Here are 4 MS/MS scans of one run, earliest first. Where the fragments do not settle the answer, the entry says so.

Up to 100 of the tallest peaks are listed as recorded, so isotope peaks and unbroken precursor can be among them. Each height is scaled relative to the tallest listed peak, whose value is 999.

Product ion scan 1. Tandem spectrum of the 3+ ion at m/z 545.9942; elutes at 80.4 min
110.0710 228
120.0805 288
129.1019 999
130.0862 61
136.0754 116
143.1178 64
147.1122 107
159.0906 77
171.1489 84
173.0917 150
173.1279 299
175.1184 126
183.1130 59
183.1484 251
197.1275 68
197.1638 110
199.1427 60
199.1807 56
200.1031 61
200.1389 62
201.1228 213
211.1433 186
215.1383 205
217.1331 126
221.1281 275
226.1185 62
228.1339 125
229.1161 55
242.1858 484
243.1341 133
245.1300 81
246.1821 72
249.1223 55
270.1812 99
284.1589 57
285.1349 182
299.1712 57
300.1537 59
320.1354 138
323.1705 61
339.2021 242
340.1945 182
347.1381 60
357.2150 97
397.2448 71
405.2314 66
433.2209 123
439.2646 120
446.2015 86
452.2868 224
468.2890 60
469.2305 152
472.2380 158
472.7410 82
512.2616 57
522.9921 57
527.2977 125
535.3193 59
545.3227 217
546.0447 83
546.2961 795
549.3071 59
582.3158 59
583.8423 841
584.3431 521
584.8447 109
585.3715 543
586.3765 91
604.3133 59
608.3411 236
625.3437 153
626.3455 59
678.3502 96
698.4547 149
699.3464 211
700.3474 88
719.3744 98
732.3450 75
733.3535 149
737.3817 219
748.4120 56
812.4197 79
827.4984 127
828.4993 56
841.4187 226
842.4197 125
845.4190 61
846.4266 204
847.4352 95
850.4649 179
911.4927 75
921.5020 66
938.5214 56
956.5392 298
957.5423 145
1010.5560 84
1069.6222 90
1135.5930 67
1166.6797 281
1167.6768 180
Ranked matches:
1. (+57.02)-VISIPLEELPNKVK (prob. 70%)
Interpreted peaks: a1+ 129.1019, y1-NH3+ 130.0862, y1+ 147.1122, a2+ 242.1858, y2+ 246.1821, b2+ 270.1812, b3-H2O+ 339.2021, b3+ 357.2150, int PNKV 439.2646, b4-H2O+ 452.2868, int PLEE 469.2305, y9++ 535.3193, int PLEEL 582.3158, y10++ 583.8423, y10++ isotope 584.3431, y10++ 2nd isotope 584.8447, y5+ 585.3715, y5+ isotope 586.3765, y6+ 698.4547, y7+ 827.4984, y7+ isotope 828.4993, b8+ 938.5214, y8+ 956.5392, y8+ isotope 957.5423, y9+ 1069.6222, y10+ 1166.6797, y10+ isotope 1167.6768

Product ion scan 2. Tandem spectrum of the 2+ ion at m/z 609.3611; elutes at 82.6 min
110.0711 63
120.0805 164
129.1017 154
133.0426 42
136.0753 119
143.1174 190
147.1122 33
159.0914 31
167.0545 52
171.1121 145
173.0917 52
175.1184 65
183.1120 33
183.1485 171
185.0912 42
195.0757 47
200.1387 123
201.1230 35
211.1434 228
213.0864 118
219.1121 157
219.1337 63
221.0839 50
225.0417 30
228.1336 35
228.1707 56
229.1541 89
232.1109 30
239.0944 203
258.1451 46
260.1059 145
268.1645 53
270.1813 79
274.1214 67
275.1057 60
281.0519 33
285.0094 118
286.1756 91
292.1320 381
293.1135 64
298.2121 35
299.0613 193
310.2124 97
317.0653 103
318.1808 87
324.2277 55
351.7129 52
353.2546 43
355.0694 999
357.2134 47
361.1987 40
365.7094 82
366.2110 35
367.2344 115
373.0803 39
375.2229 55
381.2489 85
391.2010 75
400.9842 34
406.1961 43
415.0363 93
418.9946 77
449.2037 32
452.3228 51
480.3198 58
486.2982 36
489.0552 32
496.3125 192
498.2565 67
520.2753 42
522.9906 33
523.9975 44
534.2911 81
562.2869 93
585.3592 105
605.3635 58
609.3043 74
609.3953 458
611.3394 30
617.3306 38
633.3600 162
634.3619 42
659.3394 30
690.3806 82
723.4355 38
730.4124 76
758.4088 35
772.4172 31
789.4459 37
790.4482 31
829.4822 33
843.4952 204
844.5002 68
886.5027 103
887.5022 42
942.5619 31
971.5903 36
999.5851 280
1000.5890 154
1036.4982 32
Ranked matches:
1. VKEYIPIVGIS (prob. 99%)
Mods: none
Theoretical neutral mass: 1216.7067 Da
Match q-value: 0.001
Interpreted peaks: imm Y 136.0753, y2-H2O+ 201.1230, b2-NH3+ 211.1434, y2+ 219.1337, b2+ 228.1707, y3-H2O+ 258.1451, b3+ 357.2134, b6++ 365.7094, b6++ isotope 366.2110, y4+ 375.2229, b4+ 520.2753, y6+ 585.3592, a5+ 605.3635, b5+ 633.3600, b5+ isotope 634.3619, b6+ 730.4124, b7+ 843.4952, b7+ isotope 844.5002, b8+ 942.5619, a9+ 971.5903, b9+ 999.5851, b9+ isotope 1000.5890

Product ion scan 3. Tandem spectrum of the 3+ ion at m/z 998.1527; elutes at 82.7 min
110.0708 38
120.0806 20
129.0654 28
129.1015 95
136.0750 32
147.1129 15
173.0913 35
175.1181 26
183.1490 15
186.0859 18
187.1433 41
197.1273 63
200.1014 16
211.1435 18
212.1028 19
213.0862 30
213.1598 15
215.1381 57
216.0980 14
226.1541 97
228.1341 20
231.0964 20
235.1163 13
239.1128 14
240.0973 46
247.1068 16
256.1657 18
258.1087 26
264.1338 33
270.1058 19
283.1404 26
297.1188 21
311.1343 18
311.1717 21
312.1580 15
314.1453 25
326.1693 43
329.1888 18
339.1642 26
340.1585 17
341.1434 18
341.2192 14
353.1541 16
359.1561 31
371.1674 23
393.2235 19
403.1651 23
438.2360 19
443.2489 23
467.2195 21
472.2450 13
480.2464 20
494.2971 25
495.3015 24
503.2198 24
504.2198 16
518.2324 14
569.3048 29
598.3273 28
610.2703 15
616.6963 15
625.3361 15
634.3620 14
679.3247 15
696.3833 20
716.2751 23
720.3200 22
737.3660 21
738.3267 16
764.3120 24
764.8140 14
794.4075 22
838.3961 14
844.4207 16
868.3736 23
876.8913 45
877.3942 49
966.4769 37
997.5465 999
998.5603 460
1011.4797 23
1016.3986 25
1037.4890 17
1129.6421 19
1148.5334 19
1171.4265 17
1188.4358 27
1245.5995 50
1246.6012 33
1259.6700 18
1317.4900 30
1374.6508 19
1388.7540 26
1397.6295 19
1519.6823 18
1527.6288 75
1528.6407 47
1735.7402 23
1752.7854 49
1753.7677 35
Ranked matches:
1. ITEQAGVVLTLDPKPIEGDWNGAGC(+57.02)HTN (prob. 90%)
Mods: carbamidomethylation on C25
Theoretical neutral mass: 2991.4396 Da
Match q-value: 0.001
Interpreted peaks: imm H 110.0708, y3++ 186.0859, a2+ 187.1433, b2-H2O+ 197.1273, b2+ 215.1381, y2-H2O+ 216.0980, int AGV 228.1341, int GVV 256.1657, b3-H2O+ 326.1693, int TEQ-H2O 341.1434, y3-H2O+ 353.1541, int TEQ 359.1561, y3+ 371.1674, int DPKP 438.2360, int LTLD 443.2489, b4+ 472.2450, y7+ 716.2751, y14++ 764.3120, y14++ isotope 764.8140, y16-NH3++ 868.3736, y16++ 876.8913, y16++ isotope 877.3942, y9+ 1016.3986, y11-NH3+ 1171.4265, y11+ 1188.4358, y12+ 1317.4900, y14+ 1527.6288, y14+ isotope 1528.6407, y16-NH3+ 1735.7402, y16+ 1752.7854

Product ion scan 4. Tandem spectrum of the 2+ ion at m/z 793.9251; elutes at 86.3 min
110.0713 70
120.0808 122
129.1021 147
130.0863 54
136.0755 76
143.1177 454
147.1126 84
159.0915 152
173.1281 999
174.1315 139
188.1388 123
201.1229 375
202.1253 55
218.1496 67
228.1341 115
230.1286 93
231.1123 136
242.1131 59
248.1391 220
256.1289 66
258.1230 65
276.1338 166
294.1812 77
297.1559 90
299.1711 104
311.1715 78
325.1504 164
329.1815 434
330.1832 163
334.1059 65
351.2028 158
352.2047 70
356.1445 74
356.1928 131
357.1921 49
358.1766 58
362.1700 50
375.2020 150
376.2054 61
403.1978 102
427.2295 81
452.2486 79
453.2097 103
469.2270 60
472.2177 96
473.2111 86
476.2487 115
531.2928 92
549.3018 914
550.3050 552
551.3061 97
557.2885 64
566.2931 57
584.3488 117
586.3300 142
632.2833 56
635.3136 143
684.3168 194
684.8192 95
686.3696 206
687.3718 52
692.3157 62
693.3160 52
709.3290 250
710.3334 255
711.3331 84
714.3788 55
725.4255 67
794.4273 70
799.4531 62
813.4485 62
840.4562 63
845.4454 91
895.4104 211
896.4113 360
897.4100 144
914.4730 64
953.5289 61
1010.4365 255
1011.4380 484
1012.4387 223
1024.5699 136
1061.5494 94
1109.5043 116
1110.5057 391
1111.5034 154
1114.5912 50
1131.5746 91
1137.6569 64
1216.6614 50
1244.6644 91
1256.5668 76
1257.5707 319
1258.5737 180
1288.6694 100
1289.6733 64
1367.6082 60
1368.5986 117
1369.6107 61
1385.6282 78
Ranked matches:
1. (+57.02)-IQGAVFDLPEEIAK (prob. 75%)
Interpreted peaks: imm F 120.0808, y1-H2O+ 129.1021, y1-NH3+ 130.0863, a1+ 143.1177, y1+ 147.1126, y2-NH3+ 201.1229, y2-NH3+ isotope 202.1253, y2+ 218.1496, b2+ 299.1711, b3+ 356.1928, b4+ 427.2295, y6+ 686.3696, y6+ isotope 687.3718, y7+ 799.4531, y8+ 914.4730, y9+ 1061.5494, y12+ 1288.6694, y12+ isotope 1289.6733

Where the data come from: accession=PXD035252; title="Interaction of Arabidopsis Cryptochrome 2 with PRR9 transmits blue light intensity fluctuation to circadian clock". The sample material stems from Arabidopsis thaliana. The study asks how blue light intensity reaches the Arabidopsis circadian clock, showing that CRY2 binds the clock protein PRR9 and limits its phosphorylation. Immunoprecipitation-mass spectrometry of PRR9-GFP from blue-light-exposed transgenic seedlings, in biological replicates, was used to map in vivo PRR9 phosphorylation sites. The sample: genotype: PRR9:PRR9-GFP transgenic; material: seedlings; treatment: blue light 40 µmol m-2 s-1; time: 5 h blue light from ZT0 (ZT5); medium: MS medium with 3% sucrose; extract: GFP-Trap immunoprecipitation of PRR9-GFP, on-bead trypsin digest. For digestion, trypsin was used. The spectra come from Orbitrap Fusion Lumos, and fragmentation was by HCD.